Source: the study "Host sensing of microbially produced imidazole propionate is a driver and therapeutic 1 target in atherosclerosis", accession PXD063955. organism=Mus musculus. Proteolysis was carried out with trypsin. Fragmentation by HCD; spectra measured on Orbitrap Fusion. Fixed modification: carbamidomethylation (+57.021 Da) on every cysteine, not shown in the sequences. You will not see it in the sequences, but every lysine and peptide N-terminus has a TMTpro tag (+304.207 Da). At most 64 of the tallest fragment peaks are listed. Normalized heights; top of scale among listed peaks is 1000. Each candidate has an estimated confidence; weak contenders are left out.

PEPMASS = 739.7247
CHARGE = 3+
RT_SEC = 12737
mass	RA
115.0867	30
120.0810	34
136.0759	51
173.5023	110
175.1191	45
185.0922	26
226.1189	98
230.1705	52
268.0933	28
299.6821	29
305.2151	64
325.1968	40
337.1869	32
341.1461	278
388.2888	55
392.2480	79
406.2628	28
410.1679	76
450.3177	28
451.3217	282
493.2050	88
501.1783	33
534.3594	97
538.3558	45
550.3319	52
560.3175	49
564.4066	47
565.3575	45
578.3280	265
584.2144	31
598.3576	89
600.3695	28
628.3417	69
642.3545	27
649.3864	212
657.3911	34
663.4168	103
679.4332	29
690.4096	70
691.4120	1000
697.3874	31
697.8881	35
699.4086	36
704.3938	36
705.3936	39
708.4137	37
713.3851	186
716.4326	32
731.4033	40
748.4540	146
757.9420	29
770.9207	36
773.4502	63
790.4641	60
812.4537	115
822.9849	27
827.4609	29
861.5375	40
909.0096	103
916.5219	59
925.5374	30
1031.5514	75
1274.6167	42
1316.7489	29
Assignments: y1+ = 451.32, y2+ = 598.36, y2++ = 299.68, y3+ = 713.39, y4+ = 812.45, y5+ = 925.54, b1+ = 392.25, b2+ = 578.33, b3+ = 691.41, b5+ = 916.52, b6+ = 1031.55, y2-CH4SO+ = 534.36, y3-CH4SO+ = 649.39, y4-CH4SO+ = 748.45, y5-CH4SO+ = 861.54, b2-H2O+ = 560.32, b8-H2O+ = 1274.62, a2+ = 550.33, a3+ = 663.42, internal PQ = 226.12, internal PQD = 341.15, internal PQDC = 501.18, whole tag = 305.22
Proposed sequence: SWLPQDCTLVDM(+15.99)K
Estimated probability: 99%
Modifications: oxidation on M12
Calculated mass: 2216.1467 Da
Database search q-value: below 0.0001
Precursor neutral mass: 2216.152 Da